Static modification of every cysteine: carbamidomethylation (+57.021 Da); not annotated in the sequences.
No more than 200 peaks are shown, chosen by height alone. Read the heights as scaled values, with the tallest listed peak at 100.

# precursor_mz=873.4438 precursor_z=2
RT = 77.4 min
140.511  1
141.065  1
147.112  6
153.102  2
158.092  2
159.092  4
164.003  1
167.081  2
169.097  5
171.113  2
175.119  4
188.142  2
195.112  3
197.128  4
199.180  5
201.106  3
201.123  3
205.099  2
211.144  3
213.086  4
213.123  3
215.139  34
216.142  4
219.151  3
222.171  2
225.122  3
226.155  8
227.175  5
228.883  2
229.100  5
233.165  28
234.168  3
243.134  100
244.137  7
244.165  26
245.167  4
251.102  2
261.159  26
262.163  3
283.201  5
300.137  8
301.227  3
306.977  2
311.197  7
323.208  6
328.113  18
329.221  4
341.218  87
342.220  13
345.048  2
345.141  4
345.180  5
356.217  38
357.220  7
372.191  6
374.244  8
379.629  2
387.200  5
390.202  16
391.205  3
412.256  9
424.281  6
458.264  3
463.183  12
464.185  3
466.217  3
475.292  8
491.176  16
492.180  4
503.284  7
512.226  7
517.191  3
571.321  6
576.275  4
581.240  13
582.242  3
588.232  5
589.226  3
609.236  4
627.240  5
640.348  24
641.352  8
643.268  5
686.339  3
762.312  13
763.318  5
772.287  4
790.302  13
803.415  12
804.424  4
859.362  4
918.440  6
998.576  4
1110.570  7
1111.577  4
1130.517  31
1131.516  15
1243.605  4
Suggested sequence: LELFLPDDYPMAPPK
ID confidence: very strong, 99%
Next best: -
Calculated monoisotopic mass: 1744.8746 Da
Mass error: -0.9 ppm
Bonds covered: 11 of 14
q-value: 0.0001
Observed mass: 1744.873 Da
Residues the ladder does not order: L1-E2, P6-D7, P10-M11
Assigned peaks:
y1 +K	147.112
y2 +P	244.165
y3 +P	341.218
y4 +A	412.256
y6 +PM	640.348
y7 +Y	803.415
y8 +D	918.440
y10 +PD	1130.517
y11 +L	1243.605
b2 +LE	243.134
b3 +L	356.217
b4 +F	503.284
y2-H2O	226.155
y3-H2O	323.208
b2-H2O	225.122
a2	215.139
a4	475.292
internal AP	169.097
internal PP	195.112
internal PM-CO	201.106
internal LP	211.144
internal PD	213.086
internal PM	229.100
internal LF-CO	233.165
internal LF	261.159
internal PMA	300.137
internal PDD	328.113
internal ELF-H2O	372.191
internal LFL	374.244
internal ELF	390.202
internal PDDY	491.176
internal PDDYP	588.232
a2 iso1	216.142
internal LF-CO iso1	234.168
b2 iso1	244.137
y2 iso1	245.167
internal LF iso1	262.163
y3 iso1	342.220
b3 iso1	357.220
internal ELF iso1	391.205
internal PDDY iso1	492.180
y6 iso1	641.352
y7 iso1	804.424
y10 iso1	1131.516

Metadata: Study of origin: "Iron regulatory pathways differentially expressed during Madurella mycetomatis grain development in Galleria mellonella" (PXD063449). Organism of origin: Madurella mycetomatis. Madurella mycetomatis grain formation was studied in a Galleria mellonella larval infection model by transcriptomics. Experimental condition: strain: MM55; material: mycelia; treatment: iron limitation; time: 7 days; medium: iron-deplete yeast nitrogen base with glucose and glutamine, pH 6.5; extract: SDS lysate, FASP tryptic digest. Digestion protease: trypsin. The fragmentation method was HCD, and the measurements were made on Q Exactive.